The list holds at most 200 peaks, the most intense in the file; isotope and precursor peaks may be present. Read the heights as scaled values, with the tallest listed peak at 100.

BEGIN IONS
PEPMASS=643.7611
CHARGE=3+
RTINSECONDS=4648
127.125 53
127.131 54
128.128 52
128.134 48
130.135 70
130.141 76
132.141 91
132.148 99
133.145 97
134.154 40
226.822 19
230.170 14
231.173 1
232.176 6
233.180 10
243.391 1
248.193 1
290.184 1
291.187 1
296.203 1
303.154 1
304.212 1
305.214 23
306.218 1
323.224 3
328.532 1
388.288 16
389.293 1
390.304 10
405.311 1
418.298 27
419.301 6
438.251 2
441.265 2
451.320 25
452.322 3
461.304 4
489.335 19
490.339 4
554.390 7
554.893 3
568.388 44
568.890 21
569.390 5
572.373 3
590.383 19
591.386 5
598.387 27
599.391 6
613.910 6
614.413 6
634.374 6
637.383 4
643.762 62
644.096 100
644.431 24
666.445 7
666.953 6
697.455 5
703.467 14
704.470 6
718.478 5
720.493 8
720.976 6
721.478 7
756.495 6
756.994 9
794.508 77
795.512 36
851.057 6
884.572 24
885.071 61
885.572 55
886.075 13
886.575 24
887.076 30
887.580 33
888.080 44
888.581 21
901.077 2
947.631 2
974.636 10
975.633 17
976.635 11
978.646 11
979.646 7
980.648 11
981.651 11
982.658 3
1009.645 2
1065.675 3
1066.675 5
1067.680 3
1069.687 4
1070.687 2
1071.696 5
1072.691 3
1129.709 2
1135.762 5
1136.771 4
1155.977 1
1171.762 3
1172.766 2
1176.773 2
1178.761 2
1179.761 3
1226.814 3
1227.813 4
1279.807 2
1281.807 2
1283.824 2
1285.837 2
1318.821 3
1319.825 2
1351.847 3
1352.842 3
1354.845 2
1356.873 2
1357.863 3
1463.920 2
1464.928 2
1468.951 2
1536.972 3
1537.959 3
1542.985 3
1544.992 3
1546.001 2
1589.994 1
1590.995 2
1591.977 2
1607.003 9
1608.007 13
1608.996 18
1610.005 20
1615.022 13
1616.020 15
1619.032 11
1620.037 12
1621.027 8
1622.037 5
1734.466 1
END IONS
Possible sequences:
  (tmtpro)-LATLK(tmtpro)PVFK(tmtpro) (prob. 0.99)
Elemental formula: C74[13C]21H160N14[15N]6O20
Intensity explained: 65%
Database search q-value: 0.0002
Protein: AtoB protein (atoB, Q6MQQ6)
Residues: 229-237
Neutral mass: 1928.261 Da
Peaks accounted for: tag reporter = 127.125, tag reporter = 127.131, tag reporter = 128.128, tag reporter = 128.134, tag reporter = 130.135, tag reporter = 130.141, tag reporter = 132.141, tag reporter = 132.148, tag reporter = 133.145, tag reporter = 134.154, intact tag = 305.214, intact tag 13C = 306.218, a1 = 390.304, b1 = 418.298, b1 13C = 419.301, y1 = 451.320, y1 13C = 452.322, b2 = 489.335, b2 13C = 490.339, b5++ = 568.388, b5++ 13C = 568.890, b5++ 13C2 = 569.390, b3-H2O = 572.373, b3 = 590.383, b3 13C = 591.386, y2 = 598.387, y2 13C = 599.391, y5++ = 613.910, y5++ 13C = 614.413, parent+++ = 643.762, parent+++ 13C = 644.096, parent+++ 13C2 = 644.431, b7++ = 666.445, b7++ 13C = 666.953, y3 = 697.455, b4 = 703.467, b4 13C = 704.470, int. ATLK(tmtpro) = 718.478, y7++ = 720.976, y7++ 13C = 721.478, y8++ = 756.495, y8++ 13C = 756.994, y4 = 794.508, y4 13C = 795.512, b5 = 1135.762, b5 13C = 1136.771, y5 = 1226.814, y5 13C = 1227.813

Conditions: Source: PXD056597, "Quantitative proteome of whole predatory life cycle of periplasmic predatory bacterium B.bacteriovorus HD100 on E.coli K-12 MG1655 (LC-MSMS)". Species sampled: Bdellovibrio bacteriovorus HD100. The sample: strain: HD100 and K-12 MG1655; material: cell pellet; genotype: wild type; medium: Ca/HEPES buffer. Digested with trypsin. What were the spectra measured on? Orbitrap Fusion Lumos.